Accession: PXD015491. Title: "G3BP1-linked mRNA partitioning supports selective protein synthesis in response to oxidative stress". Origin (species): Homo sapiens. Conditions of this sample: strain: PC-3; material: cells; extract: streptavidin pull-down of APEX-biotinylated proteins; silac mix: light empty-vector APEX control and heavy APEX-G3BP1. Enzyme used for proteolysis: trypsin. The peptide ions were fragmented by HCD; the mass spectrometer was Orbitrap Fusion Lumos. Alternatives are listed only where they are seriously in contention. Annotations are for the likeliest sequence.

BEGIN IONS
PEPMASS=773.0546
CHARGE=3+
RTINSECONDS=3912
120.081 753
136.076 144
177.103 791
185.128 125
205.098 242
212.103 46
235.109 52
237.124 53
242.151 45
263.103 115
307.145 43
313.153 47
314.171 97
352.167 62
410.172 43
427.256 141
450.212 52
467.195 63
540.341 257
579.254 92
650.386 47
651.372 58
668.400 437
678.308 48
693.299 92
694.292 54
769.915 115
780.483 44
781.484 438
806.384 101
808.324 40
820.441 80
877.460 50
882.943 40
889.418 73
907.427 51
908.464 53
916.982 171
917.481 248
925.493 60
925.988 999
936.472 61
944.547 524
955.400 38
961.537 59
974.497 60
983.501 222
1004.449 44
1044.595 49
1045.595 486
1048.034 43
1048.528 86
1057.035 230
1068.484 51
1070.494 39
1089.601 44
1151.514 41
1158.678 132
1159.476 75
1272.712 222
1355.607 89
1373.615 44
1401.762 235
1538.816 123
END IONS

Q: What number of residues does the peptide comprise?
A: The peptide is 19 residues long.

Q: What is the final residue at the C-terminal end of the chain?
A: Arginine, symbol R.

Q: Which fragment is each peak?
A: 185.128: y1 +R(+10); 314.171: y2 +E; 427.256: y3 +L; 540.341: y4 +L; 668.400: y5 +Q; 781.484: y6 +L; 944.547: y7 +Y; 1045.595: y8 +T; 1158.678: y9 +L; 1272.712: y10 +N; 1401.762: y11 +E; 1538.816: y12 +H; 769.915: y12^2; 820.441: y13^2 +T; 877.460: y14^2 +N; 925.988: y15^2 +P; 983.501: y16^2 +D; 1057.035: y17^2 +F; 205.098: b2 +GF; 352.167: b3 +F; 467.195: b4 +D; 1159.476: b10; 1373.615: b12 +LT; 889.418: b15^2 +YLQ; 650.386: y5-18; 651.372: y5-17; 916.982: y15-18^2; 917.481: y15-17^2; 974.497: y16-18^2; 1048.034: y17-18^2; 1048.528: y17-17^2; 1355.607: b12-18; 678.308: b12-18^2; 177.103: a2; 212.103: internal-PN; 235.109: internal-FD-28; 242.151: internal-LQ; 263.103: internal-FD; 313.153: internal-PNT; 410.172: internal-FFD; 450.212: internal-PNTH; 579.254: internal-PNTHE; 693.299: internal-PNTHEN; 120.081: immonium F; 136.076: immonium Y

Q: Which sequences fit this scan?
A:
- GFFDPNTHENLTYLQLLER(+10) - 0.99

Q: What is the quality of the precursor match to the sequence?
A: Expected m/z 773.0544; deviation +0.2 ppm.